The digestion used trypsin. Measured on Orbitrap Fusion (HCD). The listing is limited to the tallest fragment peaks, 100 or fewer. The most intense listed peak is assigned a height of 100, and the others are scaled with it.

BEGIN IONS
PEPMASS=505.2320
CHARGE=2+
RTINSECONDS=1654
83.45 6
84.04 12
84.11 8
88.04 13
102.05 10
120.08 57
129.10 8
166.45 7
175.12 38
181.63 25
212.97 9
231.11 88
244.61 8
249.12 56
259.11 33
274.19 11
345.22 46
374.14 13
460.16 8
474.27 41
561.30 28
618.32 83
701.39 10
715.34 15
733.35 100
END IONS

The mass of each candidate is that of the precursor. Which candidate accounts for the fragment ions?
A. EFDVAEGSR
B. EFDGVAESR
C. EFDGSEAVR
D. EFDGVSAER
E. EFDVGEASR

C; EFDGSEAVR. The matched b and y ions number 3 for A, 4 for B, 7 for C, 4 for D and 3 for E.

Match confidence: firm
Explained peaks:
mz,ion
84.04,E-18 immonium
88.04,D immonium
102.05,a1
120.08,F immonium
175.12,y1
249.12,a2
259.11,b2-18
274.19,y2
345.22,y3
374.14,b3-18
474.27,y4
561.30,y5
618.32,y6
715.34,y7-18
733.35,y7